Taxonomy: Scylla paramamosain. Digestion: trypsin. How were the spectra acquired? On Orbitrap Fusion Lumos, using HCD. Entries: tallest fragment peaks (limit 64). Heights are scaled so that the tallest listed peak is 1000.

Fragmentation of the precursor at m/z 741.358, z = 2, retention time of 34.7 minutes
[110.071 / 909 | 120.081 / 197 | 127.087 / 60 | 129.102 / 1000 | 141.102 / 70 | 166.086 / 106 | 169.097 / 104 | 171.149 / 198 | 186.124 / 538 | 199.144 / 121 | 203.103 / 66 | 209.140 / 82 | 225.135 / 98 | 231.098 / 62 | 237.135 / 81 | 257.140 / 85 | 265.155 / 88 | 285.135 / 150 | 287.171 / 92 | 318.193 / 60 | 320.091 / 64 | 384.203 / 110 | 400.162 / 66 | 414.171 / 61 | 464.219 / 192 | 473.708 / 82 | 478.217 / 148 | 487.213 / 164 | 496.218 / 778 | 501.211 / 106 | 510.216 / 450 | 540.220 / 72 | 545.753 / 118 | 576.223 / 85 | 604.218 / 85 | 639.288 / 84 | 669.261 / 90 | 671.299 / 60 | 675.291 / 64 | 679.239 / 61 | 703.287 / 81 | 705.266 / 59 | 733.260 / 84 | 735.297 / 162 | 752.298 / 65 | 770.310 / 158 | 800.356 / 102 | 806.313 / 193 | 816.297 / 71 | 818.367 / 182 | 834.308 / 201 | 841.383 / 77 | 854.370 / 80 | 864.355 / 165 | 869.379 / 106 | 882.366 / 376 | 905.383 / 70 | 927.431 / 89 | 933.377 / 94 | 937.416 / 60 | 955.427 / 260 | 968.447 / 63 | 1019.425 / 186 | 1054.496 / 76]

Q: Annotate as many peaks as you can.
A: y1 = 166.086; y2 = 265.155; b2 = 186.124; b3 = 287.171; b7 = 735.297; b8 = 882.366; b9 = 1019.425; b9(2+) = 510.216; b2-NH3 = 169.097; b7-CH4SO = 671.299; b8-CH4SO = 818.367; b8-H2O = 864.355; b9-CH4SO = 955.427; b9-H2O(2+) = 501.211; b10-CH4SO = 1054.496; a8 = 854.370; int(GM(ox)D) = 320.091; int(FHV) = 384.203; int(DFH) = 400.162; imm. H = 110.071; imm. F = 120.081

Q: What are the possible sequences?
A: GKTEGM(ox)DFHVVVF
Estimated probability: 0.99
Next best: none